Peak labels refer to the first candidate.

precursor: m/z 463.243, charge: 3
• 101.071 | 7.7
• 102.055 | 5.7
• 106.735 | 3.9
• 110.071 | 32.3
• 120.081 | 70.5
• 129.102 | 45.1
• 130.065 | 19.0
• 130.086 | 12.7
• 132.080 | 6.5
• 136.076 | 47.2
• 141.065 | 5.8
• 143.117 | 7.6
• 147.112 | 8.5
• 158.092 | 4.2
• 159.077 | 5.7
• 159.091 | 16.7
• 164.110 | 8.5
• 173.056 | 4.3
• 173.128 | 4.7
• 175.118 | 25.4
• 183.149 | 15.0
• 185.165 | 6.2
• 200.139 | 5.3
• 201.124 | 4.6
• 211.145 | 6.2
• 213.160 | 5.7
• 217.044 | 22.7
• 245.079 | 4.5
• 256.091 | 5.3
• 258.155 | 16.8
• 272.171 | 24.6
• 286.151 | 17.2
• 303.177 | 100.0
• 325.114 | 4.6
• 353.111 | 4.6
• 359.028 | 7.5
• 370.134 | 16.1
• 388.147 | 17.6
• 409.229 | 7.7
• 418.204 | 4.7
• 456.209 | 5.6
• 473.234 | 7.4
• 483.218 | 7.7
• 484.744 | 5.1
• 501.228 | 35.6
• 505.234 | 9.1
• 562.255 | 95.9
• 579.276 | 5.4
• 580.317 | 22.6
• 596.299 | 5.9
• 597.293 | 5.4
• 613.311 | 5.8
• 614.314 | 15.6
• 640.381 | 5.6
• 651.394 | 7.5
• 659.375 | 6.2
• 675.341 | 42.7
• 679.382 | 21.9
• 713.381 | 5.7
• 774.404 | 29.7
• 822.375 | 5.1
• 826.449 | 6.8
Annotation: 101.071 is immonium Q, 141.065 is int. GT-H2O, 158.092 is y1-NH3, 159.077 is int. GT, 173.056 is b2, 175.118 is y1, 185.165 is int. LV-CO, 213.160 is int. LV, 256.091 is b3-H2O, 286.151 is y2-NH3, 303.177 is y2, 370.134 is b4-H2O, 388.147 is b4, 418.204 is y3, 473.234 is a5, 483.218 is b5-H2O, 501.228 is b5, 505.234 is y4, 562.255 is y5, 596.299 is b6-H2O, 614.314 is b6, 675.341 is y6, 713.381 is b7, 774.404 is y7
Putative IDs: {"DGTNILVLGSDQR": 0.99}
Modifications: none | Calculated monoisotopic mass: 1386.7103 Da | Explained intensity: 48% | Bonds covered: 10 of 12 | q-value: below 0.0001 | Organism: Streptococcus mutans | Residues whose order the peaks leave open: D1-G2, T3-N4

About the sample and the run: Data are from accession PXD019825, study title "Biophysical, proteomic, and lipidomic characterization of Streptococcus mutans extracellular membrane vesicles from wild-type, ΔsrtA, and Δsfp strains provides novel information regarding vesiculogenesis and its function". The sample was obtained from Streptococcus mutans serotype C. Conditions of this sample: material: cytoplasmic membrane; medium: Terleckyj defined medium; genotype: srtA deletion. The digest was prepared with trypsin. The data come from Q Exactive HF.